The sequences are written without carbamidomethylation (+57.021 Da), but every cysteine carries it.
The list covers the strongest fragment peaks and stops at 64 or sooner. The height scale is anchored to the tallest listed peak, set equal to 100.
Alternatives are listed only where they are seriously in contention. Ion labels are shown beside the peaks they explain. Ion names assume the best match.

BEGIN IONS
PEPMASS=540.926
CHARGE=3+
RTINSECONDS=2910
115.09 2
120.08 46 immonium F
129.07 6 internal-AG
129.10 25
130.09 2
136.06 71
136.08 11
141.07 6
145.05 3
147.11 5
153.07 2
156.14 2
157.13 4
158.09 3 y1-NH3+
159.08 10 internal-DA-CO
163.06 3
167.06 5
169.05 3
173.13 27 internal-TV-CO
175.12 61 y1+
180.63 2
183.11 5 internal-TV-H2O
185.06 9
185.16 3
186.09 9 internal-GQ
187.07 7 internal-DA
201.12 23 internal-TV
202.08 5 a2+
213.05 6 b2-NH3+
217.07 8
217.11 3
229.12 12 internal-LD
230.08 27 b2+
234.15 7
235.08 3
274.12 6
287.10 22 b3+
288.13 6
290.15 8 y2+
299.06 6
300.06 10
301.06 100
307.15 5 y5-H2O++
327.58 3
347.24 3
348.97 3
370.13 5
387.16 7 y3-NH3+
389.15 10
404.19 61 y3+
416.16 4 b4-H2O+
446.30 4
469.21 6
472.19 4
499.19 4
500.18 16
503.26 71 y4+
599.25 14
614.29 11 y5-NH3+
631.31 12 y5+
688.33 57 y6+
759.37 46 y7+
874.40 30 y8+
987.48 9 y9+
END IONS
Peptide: DNGFTVLDAGQVNDR (0.99)
PTMs: none | Chemical formula: C67H105N21O26 | Calculated monoisotopic mass: 1619.7540 Da | Observed mass: 1619.756 Da | Residues the ladder does not order: D1-N2, F4-V6

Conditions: enzyme=trypsin.